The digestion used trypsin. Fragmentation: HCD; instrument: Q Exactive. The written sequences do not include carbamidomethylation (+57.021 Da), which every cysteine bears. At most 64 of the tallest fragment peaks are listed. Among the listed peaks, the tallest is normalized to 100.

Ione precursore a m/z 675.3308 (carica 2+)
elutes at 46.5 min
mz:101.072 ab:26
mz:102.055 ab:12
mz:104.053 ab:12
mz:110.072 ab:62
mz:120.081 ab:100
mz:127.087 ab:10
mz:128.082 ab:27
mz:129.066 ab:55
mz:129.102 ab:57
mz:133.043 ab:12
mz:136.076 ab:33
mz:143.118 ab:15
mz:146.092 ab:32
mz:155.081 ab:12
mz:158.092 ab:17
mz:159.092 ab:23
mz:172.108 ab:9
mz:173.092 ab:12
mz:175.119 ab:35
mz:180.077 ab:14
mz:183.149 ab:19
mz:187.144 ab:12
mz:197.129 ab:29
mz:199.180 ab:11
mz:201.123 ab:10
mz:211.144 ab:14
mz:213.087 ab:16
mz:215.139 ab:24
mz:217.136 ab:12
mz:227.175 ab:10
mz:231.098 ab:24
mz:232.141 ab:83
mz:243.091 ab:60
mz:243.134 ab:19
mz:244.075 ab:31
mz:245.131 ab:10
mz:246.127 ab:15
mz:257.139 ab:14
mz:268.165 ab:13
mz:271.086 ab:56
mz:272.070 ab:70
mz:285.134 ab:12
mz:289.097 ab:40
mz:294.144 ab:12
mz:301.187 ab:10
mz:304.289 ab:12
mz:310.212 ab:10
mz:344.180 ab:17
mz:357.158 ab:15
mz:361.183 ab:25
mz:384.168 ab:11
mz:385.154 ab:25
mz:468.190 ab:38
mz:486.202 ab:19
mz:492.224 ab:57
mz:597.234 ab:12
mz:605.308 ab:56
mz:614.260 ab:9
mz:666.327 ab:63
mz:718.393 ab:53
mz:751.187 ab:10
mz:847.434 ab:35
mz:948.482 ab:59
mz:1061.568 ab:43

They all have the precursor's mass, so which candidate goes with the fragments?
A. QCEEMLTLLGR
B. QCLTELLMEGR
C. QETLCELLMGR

Option B. Counting the matched b and y ions gives 4 for A, 10 for B and 3 for C.

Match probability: 99%
Interpreted peaks: 101.07 (a1+), 102.06 (imm(E)), 104.05 (imm(M)), 133.04 (imm(C(cam))), 158.09 (y1-NH3+), 175.12 (y1+), 187.14 (internal LT-CO), 197.13 (internal LT-H2O), 199.18 (internal LL-CO), 213.09 (internal TE-H2O), 215.14 (internal LT), 217.14 (internal LM-CO), 227.18 (internal LL), 231.10 (internal TE), 232.14 (y2+), 243.13 (internal EL), 245.13 (internal LM), 271.09 (b2-H2O+), 272.07 (b2-NH3+), 289.10 (b2+), 344.18 (internal LTE), 361.18 (y3+), 384.17 (b3-H2O+), 385.15 (b3-NH3+), 486.20 (b4-NH3+), 492.22 (y4+), 605.31 (y5+), 614.26 (b5-H2O+), 666.33 (p-H2O++), 718.39 (y6+), 847.43 (y7+), 948.48 (y8+), 1061.57 (y9+)